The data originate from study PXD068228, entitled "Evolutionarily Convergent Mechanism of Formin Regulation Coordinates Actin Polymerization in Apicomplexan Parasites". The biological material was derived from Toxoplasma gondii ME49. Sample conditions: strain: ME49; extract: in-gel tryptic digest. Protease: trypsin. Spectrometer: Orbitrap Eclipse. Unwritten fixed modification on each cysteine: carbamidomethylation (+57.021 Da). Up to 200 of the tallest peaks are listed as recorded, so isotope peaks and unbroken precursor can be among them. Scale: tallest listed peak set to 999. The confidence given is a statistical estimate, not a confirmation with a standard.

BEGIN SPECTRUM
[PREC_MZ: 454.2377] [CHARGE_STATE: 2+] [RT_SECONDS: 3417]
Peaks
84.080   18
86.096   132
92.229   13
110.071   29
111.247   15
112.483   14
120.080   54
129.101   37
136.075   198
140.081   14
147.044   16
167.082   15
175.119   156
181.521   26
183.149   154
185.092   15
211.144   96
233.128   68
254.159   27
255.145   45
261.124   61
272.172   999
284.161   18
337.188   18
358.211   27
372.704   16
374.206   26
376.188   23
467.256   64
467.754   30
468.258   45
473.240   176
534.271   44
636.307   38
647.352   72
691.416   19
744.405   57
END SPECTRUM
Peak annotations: imm(L/I) (86.096); imm(F) (120.080); imm(Y) (136.075); y1 (175.119); int PL-CO (183.149); int PL (211.144); a2 (233.128); y2-H2O (254.159); y2-NH3 (255.145); b2 (261.124); y2 (272.172); int PLF (358.211); y6 2+ (372.704); b3 (374.206); int LFD (376.188); int PLFD (473.240); y4 (534.271); b5 (636.307); y5 (647.352); y6 (744.405)
Match: YPLFDPR
Posterior probability: 0.99
Modifications: none | Chemical formula: C44H62N10O11 | Calculated monoisotopic mass: 906.4600 Da | Precursor mass error: +1.0 ppm | Backbone bonds with an ion: 5 of 6 | Protein match: Uncharacterized protein (TGME49_246940, A0A125YH80) | Protein positions: 49-55 | Taxon: Toxoplasma gondii | Neutral mass: 906.461 Da | Residues whose order the peaks leave open: F4-D5